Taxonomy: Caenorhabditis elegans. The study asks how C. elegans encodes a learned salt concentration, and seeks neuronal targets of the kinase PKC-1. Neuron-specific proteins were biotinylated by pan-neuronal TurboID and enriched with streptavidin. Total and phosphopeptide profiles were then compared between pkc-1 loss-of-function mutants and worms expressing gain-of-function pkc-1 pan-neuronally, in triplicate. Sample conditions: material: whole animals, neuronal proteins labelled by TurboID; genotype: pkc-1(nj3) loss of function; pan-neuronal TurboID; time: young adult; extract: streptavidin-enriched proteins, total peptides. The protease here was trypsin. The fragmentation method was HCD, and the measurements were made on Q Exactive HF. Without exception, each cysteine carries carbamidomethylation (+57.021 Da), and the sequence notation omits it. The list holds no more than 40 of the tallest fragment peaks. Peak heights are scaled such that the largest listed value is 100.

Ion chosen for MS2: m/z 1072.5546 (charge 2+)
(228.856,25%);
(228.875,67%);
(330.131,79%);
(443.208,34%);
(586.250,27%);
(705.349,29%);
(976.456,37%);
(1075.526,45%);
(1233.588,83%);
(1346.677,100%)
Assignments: {"y7": 705.349, "y10 +GVD": 976.456, "y11 +V": 1075.526, "y13 +SA": 1233.588, "y14 +L": 1346.677, "b3 +VDD": 330.131, "b4 +L": 443.208}
Peptide: VDDLKNILSAVGVDADAETAK
How sure: probable
Formula: C91H154N24O35; Precursor mass error: -2.9 ppm; Share of listed intensity explained: 77%; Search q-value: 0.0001; Organism: Caenorhabditis elegans; Precursor neutral mass: 2143.095 Da; Order not fixed by the main ion series: V1-D3, K5-I7, S9-A10, G12-D14, A15-K21